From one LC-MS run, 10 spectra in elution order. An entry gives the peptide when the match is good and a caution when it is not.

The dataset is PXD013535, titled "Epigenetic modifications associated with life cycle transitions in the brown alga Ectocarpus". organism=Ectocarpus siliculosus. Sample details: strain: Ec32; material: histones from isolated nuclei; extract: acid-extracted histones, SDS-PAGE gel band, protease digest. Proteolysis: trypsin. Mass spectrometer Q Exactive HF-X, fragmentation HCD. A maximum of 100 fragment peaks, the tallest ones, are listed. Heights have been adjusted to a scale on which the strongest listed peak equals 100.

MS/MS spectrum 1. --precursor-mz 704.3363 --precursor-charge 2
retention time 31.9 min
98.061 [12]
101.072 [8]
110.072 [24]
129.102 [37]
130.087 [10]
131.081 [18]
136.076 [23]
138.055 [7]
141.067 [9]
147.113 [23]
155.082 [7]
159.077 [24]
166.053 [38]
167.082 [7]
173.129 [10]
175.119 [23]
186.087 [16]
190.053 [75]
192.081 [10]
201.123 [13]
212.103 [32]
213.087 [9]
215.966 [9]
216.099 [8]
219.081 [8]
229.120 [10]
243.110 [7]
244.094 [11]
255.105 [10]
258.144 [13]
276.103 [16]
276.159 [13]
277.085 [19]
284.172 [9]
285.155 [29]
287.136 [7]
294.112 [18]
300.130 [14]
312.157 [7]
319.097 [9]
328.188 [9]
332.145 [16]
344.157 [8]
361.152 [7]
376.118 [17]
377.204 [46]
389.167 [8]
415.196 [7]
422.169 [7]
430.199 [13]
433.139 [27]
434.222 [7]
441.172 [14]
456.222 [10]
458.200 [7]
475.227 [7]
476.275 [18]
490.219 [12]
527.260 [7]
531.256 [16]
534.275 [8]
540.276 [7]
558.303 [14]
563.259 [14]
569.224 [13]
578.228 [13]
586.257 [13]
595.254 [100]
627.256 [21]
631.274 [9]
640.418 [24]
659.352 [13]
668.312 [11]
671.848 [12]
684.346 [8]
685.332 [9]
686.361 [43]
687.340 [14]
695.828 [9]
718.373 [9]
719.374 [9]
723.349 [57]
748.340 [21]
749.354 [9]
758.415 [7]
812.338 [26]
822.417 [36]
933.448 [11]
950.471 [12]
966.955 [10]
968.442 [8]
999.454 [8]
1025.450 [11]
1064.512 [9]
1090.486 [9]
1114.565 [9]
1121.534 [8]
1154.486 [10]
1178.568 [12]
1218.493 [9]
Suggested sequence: ASAGGNQVKPGFQM(+15.99)
Conf.: 99%
Intensity explained: 38% | Cleavages seen: 10 of 13 | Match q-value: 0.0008
Peaks accounted for: 166.05 -> y1, 294.11 -> y2, 595.25 -> y5, 723.35 -> y6, 822.42 -> y7, 950.47 -> y8, 1064.51 -> y9, 1121.53 -> y10, 1178.57 -> y11, 159.08 -> b2, 287.14 -> b4, 344.16 -> b5, 458.20 -> b6, 586.26 -> b7, 685.33 -> b8, 1114.57 -> b12, 276.10 -> y2-H2O, 277.09 -> y2-NH3, 531.26 -> y5-CH4SO, 578.23 -> y5-NH3, 659.35 -> y6-CH4SO, 758.42 -> y7-CH4SO, 933.45 -> y8-NH3, 141.07 -> b2-H2O, 212.10 -> b3-H2O, 569.22 -> b7-NH3, 131.08 -> a2, 695.83 -> parent-NH3^2+, 186.09 -> internal AGG, 216.10 -> internal SAG, 300.13 -> internal GNQ, 101.07 -> Q immonium

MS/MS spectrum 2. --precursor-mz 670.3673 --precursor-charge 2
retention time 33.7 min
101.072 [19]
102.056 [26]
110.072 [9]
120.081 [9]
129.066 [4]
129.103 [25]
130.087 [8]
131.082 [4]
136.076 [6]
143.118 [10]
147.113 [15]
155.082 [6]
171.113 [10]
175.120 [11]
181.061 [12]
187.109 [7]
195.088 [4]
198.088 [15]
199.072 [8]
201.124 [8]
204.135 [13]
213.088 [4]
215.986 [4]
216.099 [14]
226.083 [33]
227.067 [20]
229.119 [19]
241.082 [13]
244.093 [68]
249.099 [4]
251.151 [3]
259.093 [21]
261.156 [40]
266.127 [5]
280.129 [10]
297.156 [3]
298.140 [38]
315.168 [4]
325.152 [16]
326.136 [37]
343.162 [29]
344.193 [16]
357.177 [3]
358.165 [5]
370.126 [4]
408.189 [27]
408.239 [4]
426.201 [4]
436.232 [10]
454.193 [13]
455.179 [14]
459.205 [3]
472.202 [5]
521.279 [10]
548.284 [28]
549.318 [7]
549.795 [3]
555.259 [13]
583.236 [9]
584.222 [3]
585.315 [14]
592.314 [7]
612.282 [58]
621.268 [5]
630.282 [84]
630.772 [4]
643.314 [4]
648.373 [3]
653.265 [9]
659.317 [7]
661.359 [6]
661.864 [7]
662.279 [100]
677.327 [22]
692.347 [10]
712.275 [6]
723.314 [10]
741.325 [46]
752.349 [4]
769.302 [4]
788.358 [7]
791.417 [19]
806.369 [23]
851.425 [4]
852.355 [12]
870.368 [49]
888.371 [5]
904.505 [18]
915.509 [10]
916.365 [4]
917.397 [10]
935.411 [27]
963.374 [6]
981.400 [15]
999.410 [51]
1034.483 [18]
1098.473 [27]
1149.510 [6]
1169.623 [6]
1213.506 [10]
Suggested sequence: AVAGHLVQQNFR
Conf.: 75%
Peaks accounted for: 175.12 -> y1, 692.35 -> y5, 791.42 -> y6, 521.28 -> y8^2+, 549.80 -> y9^2+, 1169.62 -> y10, 585.32 -> y10^2+, 171.11 -> b2, 436.23 -> b5, 549.32 -> b6, 904.51 -> b9, 143.12 -> a2, 408.24 -> a5, 661.36 -> parent-H2O^2+, 661.86 -> parent-NH3^2+, 101.07 -> Q immonium, 110.07 -> H immonium, 120.08 -> F immonium

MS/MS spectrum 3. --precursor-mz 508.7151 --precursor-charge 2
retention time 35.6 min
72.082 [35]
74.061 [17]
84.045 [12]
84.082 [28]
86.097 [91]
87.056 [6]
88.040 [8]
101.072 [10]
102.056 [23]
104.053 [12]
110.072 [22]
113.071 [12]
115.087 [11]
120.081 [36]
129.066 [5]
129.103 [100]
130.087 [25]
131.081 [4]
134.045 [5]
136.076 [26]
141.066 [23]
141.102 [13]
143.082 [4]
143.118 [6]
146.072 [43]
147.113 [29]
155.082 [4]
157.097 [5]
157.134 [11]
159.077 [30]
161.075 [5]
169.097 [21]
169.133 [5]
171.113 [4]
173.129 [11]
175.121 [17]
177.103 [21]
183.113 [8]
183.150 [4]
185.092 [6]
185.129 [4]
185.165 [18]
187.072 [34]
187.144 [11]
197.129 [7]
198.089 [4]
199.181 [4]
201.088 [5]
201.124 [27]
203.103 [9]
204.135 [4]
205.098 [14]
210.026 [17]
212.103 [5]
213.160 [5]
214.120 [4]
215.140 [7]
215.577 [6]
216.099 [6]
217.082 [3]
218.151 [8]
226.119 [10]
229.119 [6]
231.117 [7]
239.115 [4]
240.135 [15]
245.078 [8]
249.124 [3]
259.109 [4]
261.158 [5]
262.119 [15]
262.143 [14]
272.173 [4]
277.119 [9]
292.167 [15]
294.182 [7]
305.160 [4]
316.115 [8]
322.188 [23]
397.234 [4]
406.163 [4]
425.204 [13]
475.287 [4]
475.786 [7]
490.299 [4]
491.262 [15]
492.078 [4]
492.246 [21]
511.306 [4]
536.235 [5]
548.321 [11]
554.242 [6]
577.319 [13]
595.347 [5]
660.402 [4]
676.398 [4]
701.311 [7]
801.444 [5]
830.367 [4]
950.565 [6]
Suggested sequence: ADEFEYKD
Conf.: 90%
Intensity explained: 20% | Cleavages seen: 6 of 7 | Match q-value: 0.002
Peaks accounted for: 134.05 -> y1, 262.14 -> y2, 425.20 -> y3, 554.24 -> y4, 701.31 -> y5, 830.37 -> y6, 187.07 -> b2, 316.12 -> b3, 536.24 -> y4-H2O, 159.08 -> a2, 84.05 -> E-H2O immonium, 84.08 -> K-NH3 immonium, 88.04 -> D immonium, 102.06 -> E immonium, 120.08 -> F immonium, 136.08 -> Y immonium

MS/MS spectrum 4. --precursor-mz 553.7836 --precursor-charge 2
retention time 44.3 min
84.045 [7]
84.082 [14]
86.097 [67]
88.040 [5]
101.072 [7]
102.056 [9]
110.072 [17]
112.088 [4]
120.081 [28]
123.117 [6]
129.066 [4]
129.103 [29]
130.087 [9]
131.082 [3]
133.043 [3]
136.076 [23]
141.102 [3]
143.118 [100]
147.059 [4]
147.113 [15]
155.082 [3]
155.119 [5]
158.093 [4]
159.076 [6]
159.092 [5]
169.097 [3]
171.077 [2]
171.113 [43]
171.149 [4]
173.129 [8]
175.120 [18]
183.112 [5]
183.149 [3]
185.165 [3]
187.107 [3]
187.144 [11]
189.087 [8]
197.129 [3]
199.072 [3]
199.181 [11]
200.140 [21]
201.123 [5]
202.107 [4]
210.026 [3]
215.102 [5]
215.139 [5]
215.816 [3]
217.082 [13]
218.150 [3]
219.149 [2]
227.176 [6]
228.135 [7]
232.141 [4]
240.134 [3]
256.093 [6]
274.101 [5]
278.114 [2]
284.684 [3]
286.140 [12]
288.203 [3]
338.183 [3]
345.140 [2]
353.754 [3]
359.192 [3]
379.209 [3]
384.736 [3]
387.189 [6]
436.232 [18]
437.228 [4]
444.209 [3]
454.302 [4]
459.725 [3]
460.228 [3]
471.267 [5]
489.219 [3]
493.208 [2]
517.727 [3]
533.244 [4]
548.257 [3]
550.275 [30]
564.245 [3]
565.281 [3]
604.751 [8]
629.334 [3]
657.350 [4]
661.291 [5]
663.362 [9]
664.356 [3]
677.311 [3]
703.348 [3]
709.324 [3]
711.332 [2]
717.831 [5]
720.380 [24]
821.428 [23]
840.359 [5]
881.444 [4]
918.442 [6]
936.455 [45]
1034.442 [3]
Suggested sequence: AVDTGINGFGR
Conf.: 99%
Intensity explained: 61% | Cleavages seen: 9 of 10 | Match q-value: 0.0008
Peaks accounted for: 175.12 -> y1, 232.14 -> y2, 379.21 -> y3, 436.23 -> y4, 550.28 -> y5, 663.36 -> y6, 720.38 -> y7, 821.43 -> y8, 936.46 -> y9, 171.11 -> b2, 286.14 -> b3, 387.19 -> b4, 444.21 -> b5, 158.09 -> y1-NH3, 533.24 -> y5-NH3, 703.35 -> y7-NH3, 918.44 -> y9-H2O, 459.73 -> y9-H2O^2+, 711.33 -> b8-NH3, 143.12 -> a2, 359.19 -> a4, 131.08 -> internal TG-CO, 159.08 -> internal TG, 187.11 -> internal VD-CO, 189.09 -> internal DT-CO, 199.07 -> internal DT-H2O, 200.14 -> internal IN-CO, 215.10 -> internal VD, 217.08 -> internal DT, 228.14 -> internal IN, 256.09 -> internal DTG-H2O, 274.10 -> internal DTG, 86.10 -> L/I immonium, 88.04 -> D immonium, 112.09 -> R-NH3 immonium, 120.08 -> F immonium

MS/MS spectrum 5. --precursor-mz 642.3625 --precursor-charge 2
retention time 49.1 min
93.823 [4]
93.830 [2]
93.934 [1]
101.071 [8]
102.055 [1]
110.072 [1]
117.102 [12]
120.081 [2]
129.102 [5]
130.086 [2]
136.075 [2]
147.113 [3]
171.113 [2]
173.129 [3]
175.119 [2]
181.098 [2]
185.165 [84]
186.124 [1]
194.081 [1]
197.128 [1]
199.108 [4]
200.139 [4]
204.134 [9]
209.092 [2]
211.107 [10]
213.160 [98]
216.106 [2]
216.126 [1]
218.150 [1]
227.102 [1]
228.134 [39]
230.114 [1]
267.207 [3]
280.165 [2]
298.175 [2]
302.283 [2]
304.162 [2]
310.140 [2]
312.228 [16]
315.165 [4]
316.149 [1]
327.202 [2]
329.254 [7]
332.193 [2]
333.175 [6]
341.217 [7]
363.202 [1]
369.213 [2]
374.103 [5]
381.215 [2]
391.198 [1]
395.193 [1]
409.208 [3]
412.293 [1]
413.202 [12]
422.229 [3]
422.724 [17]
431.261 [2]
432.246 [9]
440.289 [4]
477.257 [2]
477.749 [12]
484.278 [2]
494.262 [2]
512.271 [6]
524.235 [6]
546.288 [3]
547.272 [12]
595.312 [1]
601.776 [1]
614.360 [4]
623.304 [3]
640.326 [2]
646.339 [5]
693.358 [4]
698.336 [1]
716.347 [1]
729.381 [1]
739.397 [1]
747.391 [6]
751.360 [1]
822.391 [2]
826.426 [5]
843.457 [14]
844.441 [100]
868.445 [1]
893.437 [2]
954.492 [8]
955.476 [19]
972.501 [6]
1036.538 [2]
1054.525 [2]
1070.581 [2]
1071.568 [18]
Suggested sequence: VIVQPTVDVQ(+0.98)GK
Conf.: 98%
Intensity explained: 79% | Cleavages seen: 10 of 11 | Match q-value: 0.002
Peaks accounted for: 147.11 -> y1, 204.13 -> y2, 333.18 -> y3, 432.25 -> y4, 547.27 -> y5, 646.34 -> y6, 747.39 -> y7, 844.44 -> y8, 422.72 -> y8^2+, 972.50 -> y9, 1071.57 -> y10, 213.16 -> b2, 312.23 -> b3, 440.29 -> b4, 129.10 -> y1-H2O, 130.09 -> y1-NH3, 186.12 -> y2-H2O, 315.17 -> y3-H2O, 316.15 -> y3-NH3, 729.38 -> y7-H2O, 826.43 -> y8-H2O, 954.49 -> y9-H2O, 955.48 -> y9-NH3, 477.75 -> y9-H2O^2+, 185.17 -> a2, 412.29 -> a4, 171.11 -> internal PT-CO, 181.10 -> internal PT-H2O, 199.11 -> internal PT, 200.14 -> internal VQ-CO, 228.13 -> internal VQ, 280.17 -> internal PTV-H2O, 298.18 -> internal PTV, 341.22 -> internal IVQ, 413.20 -> internal PTVD, 512.27 -> internal PTVDV, 101.07 -> Q immonium

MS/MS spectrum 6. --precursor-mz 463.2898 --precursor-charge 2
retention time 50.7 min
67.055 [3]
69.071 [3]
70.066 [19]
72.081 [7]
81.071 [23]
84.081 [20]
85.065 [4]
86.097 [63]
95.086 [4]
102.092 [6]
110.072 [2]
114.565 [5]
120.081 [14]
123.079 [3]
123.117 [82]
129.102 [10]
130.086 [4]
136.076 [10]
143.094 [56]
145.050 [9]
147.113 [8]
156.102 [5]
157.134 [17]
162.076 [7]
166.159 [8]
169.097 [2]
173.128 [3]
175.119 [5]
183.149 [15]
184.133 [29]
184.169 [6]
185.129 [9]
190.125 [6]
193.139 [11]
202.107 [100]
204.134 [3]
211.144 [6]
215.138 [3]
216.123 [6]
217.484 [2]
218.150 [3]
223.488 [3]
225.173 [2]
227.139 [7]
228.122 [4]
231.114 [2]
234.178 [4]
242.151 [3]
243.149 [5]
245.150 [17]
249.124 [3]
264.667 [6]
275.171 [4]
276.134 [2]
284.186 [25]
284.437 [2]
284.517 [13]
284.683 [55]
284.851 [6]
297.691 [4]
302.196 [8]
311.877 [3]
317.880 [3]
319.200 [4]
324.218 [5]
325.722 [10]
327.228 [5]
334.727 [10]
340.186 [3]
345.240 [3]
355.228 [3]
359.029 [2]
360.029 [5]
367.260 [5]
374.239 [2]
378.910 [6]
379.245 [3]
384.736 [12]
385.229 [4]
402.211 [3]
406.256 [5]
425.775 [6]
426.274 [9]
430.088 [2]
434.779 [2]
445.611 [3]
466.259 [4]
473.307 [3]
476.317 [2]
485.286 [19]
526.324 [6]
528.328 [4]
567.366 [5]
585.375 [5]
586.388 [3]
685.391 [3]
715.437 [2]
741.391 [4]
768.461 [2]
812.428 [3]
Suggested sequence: PLEIVVAGK
Conf.: 90%
Intensity explained: 18% | Cleavages seen: 7 of 8 | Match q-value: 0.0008
Peaks accounted for: 147.11 -> y1, 204.13 -> y2, 275.17 -> y3, 374.24 -> y4, 473.31 -> y5, 586.39 -> y6, 715.44 -> y7, 211.14 -> b2, 340.19 -> b3, 129.10 -> y1-H2O, 130.09 -> y1-NH3, 183.15 -> a2, 70.07 -> P immonium, 72.08 -> V immonium, 84.08 -> K-NH3 immonium, 86.10 -> L/I immonium

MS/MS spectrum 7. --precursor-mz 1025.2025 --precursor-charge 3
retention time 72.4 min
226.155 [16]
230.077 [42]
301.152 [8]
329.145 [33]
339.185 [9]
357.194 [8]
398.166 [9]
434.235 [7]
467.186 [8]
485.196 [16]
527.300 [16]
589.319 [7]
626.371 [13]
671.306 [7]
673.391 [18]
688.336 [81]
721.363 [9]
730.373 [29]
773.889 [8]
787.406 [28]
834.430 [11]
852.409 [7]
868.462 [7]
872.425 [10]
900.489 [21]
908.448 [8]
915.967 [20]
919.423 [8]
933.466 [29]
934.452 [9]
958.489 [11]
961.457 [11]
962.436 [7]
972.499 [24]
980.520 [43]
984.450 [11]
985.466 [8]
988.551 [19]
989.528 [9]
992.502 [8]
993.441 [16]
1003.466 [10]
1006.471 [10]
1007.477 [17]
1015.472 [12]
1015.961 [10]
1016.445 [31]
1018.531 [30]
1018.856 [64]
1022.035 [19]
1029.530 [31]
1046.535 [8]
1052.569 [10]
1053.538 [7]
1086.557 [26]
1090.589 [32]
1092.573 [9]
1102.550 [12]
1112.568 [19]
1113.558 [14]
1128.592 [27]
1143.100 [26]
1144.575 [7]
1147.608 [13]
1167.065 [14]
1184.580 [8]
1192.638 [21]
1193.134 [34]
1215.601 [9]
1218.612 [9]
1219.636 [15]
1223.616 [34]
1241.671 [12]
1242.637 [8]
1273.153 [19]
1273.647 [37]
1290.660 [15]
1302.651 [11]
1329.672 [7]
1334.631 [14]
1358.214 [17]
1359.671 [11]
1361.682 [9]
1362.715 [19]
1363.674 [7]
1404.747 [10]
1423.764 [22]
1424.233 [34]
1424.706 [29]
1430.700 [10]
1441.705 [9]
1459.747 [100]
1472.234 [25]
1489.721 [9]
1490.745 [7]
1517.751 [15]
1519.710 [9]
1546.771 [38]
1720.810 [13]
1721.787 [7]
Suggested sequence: KPMGLVLEEDERGNVYIVEIVPGSNASR at M+2
Conf.: 99%
Intensity explained: 44% | Cleavages seen: 16 of 27 | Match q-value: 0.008
Peaks accounted for: 688.34 -> y7, 787.41 -> y8, 900.49 -> y9, 1029.53 -> y10, 1128.59 -> y11, 1241.67 -> y12, 1404.75 -> y13, 980.52 -> y18^2+, 1102.55 -> y20^2+, 1167.07 -> y21^2+, 1223.62 -> y22^2+, 1273.15 -> y23^2+, 1329.67 -> y24^2+, 1358.21 -> y25^2+, 1472.23 -> y27^2+, 226.16 -> b2, 357.19 -> b3, 527.30 -> b5, 626.37 -> b6, 1112.57 -> b10, 834.43 -> b15^2+, 915.97 -> b16^2+, 972.50 -> b17^2+, 1022.04 -> b18^2+, 1086.56 -> b19^2+, 1143.10 -> b20^2+, 1192.64 -> b21^2+, 671.31 -> y7-NH3, 339.19 -> b3-H2O, 1361.68 -> b25-NH3^2+, 1018.53 -> parent-H2O^3+, 1018.86 -> parent-NH3^3+, 1193.13 -> b21^2+ 13C, 1273.65 -> y23^2+ 13C

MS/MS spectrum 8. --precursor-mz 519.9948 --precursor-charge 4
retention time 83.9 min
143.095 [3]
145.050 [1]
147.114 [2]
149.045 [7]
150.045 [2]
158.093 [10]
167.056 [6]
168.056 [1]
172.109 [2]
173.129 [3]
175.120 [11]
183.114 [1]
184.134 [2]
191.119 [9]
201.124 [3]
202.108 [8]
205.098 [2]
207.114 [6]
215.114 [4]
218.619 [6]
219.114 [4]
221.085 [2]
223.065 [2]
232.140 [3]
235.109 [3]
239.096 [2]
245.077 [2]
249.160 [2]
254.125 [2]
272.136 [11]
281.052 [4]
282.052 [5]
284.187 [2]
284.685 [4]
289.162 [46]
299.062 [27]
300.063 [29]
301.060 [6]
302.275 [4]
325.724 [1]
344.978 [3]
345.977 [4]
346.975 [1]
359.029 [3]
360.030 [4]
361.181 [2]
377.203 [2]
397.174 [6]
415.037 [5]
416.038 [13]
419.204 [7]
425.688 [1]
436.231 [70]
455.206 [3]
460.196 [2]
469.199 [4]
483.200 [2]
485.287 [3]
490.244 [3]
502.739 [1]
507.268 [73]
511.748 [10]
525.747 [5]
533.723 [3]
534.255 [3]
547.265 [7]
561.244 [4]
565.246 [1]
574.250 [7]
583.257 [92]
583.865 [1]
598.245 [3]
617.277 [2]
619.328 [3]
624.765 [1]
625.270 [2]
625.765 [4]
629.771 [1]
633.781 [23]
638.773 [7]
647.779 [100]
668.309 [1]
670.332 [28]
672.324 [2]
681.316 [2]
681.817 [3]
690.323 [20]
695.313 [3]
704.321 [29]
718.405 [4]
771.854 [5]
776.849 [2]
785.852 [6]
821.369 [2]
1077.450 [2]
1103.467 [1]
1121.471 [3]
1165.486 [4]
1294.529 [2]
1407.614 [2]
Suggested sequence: VTTAGPIDGSIDELYAFGGR + a calcium ion in place of two protons (+37.947 Da) (site open)
Conf.: 40%
Peaks accounted for: 175.12 -> y1, 232.14 -> y2, 289.16 -> y3, 436.23 -> y4, 218.62 -> y4^2+, 507.27 -> y5, 670.33 -> y6, 201.12 -> b2, 158.09 -> y1-NH3, 215.11 -> y2-NH3, 272.14 -> y3-NH3, 419.20 -> y4-NH3, 490.24 -> y5-NH3, 183.11 -> b2-H2O, 173.13 -> a2

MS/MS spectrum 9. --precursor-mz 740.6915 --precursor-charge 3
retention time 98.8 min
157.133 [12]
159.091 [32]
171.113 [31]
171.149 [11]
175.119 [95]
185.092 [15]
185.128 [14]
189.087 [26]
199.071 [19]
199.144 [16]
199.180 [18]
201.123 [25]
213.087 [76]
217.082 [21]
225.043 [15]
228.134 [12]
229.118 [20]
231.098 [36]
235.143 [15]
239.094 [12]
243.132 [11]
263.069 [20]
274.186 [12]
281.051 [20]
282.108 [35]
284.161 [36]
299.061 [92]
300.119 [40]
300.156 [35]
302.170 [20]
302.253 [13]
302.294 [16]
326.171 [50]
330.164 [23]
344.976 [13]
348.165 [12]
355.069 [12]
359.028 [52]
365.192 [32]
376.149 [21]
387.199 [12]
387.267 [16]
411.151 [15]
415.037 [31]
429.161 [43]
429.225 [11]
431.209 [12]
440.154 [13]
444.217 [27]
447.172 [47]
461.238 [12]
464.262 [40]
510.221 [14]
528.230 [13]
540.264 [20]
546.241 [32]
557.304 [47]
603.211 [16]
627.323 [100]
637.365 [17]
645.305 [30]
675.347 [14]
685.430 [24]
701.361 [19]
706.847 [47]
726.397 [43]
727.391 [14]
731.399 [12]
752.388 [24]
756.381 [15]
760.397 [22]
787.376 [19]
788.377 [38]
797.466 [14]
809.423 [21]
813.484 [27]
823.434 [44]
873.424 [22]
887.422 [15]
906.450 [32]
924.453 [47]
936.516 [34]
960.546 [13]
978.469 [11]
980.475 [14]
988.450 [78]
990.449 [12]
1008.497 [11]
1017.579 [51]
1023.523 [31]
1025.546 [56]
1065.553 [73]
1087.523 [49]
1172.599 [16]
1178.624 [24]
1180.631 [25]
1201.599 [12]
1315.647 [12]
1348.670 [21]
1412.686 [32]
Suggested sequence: DTTEVVYPDIVDM(+15.99)VYVW(+3.99)R
Conf.: 90%
Intensity explained: 41% | Cleavages seen: 14 of 17 | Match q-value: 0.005
Peaks accounted for: 175.12 -> y1, 365.19 -> y2, 464.26 -> y3, 627.32 -> y4, 726.40 -> y5, 873.42 -> y6, 988.45 -> y7, 1087.52 -> y8, 1315.65 -> y10, 1412.69 -> y11, 706.85 -> y11^2+, 788.38 -> y12^2+, 217.08 -> b2, 447.17 -> b4, 546.24 -> b5, 645.31 -> b6, 348.17 -> y2-NH3, 924.45 -> y7-CH4SO, 1023.52 -> y8-CH4SO, 756.38 -> y12-CH4SO^2+, 199.07 -> b2-H2O, 300.12 -> b3-H2O, 429.16 -> b4-H2O, 528.23 -> b5-H2O, 887.42 -> b8-H2O, 189.09 -> a2, 326.17 -> internal PDI, 330.16 -> internal TEV, 376.15 -> internal YPD, 540.26 -> internal PDIVD, 159.09 -> W immonium

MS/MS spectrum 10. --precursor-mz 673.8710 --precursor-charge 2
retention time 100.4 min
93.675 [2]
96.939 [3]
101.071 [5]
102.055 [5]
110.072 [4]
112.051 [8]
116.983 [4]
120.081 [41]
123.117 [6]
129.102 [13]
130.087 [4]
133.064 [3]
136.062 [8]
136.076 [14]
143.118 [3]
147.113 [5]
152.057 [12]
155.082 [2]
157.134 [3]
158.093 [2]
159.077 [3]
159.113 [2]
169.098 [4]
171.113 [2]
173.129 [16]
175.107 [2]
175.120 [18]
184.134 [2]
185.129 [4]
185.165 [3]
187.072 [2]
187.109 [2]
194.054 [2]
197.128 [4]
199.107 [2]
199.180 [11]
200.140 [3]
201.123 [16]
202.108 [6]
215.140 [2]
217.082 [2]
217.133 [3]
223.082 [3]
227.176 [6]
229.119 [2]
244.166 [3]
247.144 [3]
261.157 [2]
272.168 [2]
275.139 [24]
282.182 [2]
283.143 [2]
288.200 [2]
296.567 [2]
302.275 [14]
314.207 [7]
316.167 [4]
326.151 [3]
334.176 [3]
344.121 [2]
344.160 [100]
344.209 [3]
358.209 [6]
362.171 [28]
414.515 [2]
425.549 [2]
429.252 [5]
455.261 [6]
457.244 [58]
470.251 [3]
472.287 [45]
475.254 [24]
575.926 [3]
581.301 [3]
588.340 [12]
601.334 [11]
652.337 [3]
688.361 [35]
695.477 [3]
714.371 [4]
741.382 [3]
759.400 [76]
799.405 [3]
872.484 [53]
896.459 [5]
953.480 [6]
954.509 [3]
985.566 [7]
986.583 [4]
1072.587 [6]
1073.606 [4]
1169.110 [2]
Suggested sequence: (+27.99)-FVSLIASEPSIR
Conf.: 90%
Intensity explained: 73% | Cleavages seen: 9 of 11 | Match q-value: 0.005
Peaks accounted for: 175.12 -> y1, 288.20 -> y2, 472.29 -> y4, 601.33 -> y5, 688.36 -> y6, 759.40 -> y7, 872.48 -> y8, 985.57 -> y9, 275.14 -> b2, 362.17 -> b3, 475.25 -> b4, 588.34 -> b5, 158.09 -> y1-NH3, 358.21 -> y3-NH3, 455.26 -> y4-NH3, 741.38 -> y7-H2O, 344.16 -> b3-H2O, 457.24 -> b4-H2O, 247.14 -> a2, 334.18 -> a3, 157.13 -> internal IA-CO, 159.08 -> internal AS, 159.11 -> internal VS-CO, 169.10 -> internal VS-H2O, 173.13 -> internal SL-CO, 185.13 -> internal IA, 187.11 -> internal VS, 199.18 -> internal LI-CO, 201.12 -> internal SL, 217.08 -> internal SE, 227.18 -> internal LI, 314.21 -> internal SLI, 102.06 -> E immonium, 120.08 -> F immonium